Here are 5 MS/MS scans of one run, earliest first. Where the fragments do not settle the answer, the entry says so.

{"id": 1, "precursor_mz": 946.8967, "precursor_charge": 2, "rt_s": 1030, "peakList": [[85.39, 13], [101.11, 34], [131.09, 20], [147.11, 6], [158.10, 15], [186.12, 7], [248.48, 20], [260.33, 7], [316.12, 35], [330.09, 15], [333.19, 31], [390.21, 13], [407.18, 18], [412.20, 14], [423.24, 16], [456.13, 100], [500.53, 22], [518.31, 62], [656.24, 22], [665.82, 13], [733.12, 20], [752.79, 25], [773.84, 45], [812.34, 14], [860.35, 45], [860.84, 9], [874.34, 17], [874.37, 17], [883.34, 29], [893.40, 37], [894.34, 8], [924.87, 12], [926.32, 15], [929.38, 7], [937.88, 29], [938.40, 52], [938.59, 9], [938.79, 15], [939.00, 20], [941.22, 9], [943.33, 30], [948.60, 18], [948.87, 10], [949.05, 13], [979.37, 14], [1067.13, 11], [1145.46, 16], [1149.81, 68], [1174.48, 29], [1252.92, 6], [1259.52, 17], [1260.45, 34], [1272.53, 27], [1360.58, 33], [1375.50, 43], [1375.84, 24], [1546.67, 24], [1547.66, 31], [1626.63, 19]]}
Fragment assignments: 101.11 is imm. K, 147.11 is y1, 333.19 is y2, 390.21 is y3, 518.31 is y4, 773.84 is y13(2+), 937.88 is precursor-18(2+), 1145.46 is b9, 1259.52 is y10, 1260.45 is b10, 1360.58 is y11, 1375.50 is b11, 1546.67 is y13, 1547.66 is y13 iso1
Top hit: WC(+57.02)SVTPNYDDDKGWK with a sodium ion in place of a proton (+21.982 Da); the site is not settled 90%

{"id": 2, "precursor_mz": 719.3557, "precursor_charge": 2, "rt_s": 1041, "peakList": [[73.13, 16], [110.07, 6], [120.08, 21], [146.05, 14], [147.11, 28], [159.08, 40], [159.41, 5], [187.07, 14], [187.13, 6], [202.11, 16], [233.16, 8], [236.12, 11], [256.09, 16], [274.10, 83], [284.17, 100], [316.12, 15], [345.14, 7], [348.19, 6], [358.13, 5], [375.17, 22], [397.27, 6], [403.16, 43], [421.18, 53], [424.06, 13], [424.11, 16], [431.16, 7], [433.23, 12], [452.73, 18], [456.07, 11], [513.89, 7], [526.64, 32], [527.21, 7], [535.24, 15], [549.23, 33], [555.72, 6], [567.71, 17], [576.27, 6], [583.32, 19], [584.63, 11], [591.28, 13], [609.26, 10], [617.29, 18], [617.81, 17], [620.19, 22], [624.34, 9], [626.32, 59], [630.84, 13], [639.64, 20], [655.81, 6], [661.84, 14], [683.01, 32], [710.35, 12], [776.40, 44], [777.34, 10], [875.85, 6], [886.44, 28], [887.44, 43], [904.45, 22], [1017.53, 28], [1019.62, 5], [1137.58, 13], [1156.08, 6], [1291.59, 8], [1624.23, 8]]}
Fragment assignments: 110.07 is imm. H, 120.08 is imm. F, 147.11 is y1, 187.07 is b2, 256.09 is b3-18, 274.10 is b3, 284.17 is y2, 348.19 is int SFI, 403.16 is b4-18, 421.18 is b4, 452.73 is y7(2+), 617.81 is y10-17(2+), 626.32 is y10(2+), 661.84 is y11(2+), 710.35 is precursor-18(2+), 776.40 is y6, 777.34 is b7, 886.44 is y7-18, 887.44 is y7-17, 904.45 is y7, 1017.53 is y8, 1291.59 is b11
Top hit: DASFIQN(+0.98)TYLHK 95%

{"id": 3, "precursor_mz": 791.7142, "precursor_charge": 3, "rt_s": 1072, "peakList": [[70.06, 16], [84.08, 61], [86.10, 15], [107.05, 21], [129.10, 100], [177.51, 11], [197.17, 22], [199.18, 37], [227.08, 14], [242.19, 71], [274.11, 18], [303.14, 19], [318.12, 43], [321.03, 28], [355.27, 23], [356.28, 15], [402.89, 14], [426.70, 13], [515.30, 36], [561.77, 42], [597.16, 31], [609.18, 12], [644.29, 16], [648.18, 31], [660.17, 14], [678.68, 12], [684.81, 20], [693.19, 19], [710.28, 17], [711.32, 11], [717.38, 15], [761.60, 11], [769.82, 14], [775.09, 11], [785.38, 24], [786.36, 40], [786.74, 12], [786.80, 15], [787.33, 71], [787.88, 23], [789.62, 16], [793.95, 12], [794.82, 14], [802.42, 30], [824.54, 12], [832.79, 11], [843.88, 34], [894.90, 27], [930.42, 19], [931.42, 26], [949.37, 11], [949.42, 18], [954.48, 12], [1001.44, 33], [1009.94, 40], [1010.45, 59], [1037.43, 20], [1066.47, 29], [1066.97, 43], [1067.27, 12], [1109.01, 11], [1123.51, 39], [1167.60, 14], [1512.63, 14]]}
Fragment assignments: 70.06 is imm. P, 84.08 is imm. K-17, 86.10 is imm. L/I, 242.19 is b2, 274.11 is int TN(+0.98)G, 318.12 is y2-17, 355.27 is b3, 426.70 is y6(2+), 515.30 is b4, 561.77 is y8(2+), 684.81 is y10-18(2+), 711.32 is y17(3+), 785.38 is b7-17, 786.36 is y12(2+), 802.42 is b7, 843.88 is y13(2+), 949.42 is y7-17, 1001.44 is y16-17(2+), 1009.94 is y16(2+), 1066.47 is y17(2+), 1066.97 is y17(2+) iso1
Top hit: KLIC(+57.02)ATN(+0.98)GQTYRNPC(+57.02)IFC(+57.02)R 90%

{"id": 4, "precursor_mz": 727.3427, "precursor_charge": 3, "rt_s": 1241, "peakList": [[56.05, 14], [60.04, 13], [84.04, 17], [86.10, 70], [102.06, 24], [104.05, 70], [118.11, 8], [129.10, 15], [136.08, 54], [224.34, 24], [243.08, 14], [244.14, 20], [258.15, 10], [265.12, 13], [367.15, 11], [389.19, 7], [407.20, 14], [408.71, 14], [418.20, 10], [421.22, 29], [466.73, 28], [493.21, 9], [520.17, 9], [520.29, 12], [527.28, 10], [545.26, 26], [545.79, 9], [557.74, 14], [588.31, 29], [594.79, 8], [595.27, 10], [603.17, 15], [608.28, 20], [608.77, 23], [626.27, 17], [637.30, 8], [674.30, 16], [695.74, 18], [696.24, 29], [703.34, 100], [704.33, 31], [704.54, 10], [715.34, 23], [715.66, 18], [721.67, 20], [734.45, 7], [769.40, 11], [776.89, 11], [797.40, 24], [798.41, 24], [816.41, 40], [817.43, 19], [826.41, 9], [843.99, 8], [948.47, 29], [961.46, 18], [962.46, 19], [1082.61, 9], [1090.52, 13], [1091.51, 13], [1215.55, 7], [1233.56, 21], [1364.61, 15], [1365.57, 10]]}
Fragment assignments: 60.04 is imm. S, 86.10 is imm. L/I, 102.06 is imm. E, 104.05 is imm. M, 136.08 is imm. Y, 244.14 is b2, 389.19 is b3-18, 407.20 is b3, 408.71 is y7(2+), 418.20 is y3, 520.29 is b4, 545.26 is b8(2+), 588.31 is y5, 608.28 is b10-18(2+), 608.77 is b10-17(2+), 674.30 is b11-17(2+), 703.34 is y6, 721.67 is precursor-17(3+), 769.40 is a6, 797.40 is b6, 798.41 is y7-18, 816.41 is y7, 1091.51 is y10, 1215.55 is b10-18, 1233.56 is b10, 1364.61 is b11
Top hit: RSYLYNYEGSMLN(+0.98)GLQDR 99%

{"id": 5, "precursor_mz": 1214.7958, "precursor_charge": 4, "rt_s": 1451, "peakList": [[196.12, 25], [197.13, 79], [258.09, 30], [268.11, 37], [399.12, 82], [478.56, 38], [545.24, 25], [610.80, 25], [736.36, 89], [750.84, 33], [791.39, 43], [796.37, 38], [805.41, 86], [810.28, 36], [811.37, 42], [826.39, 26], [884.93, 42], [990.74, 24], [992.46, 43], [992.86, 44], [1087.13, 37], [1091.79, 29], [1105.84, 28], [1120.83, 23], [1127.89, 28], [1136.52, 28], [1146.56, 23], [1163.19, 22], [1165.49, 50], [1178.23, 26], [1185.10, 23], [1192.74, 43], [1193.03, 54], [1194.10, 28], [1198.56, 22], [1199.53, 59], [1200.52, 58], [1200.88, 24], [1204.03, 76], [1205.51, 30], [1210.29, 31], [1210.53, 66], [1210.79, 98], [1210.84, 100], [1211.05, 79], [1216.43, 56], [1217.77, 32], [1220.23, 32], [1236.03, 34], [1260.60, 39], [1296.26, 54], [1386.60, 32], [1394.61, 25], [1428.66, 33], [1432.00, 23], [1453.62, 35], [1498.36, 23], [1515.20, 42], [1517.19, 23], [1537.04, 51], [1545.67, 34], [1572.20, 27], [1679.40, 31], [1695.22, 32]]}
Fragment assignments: none
Top hit: no reliable match

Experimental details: Digestion protease: trypsin. The peptide ions were fragmented by CID.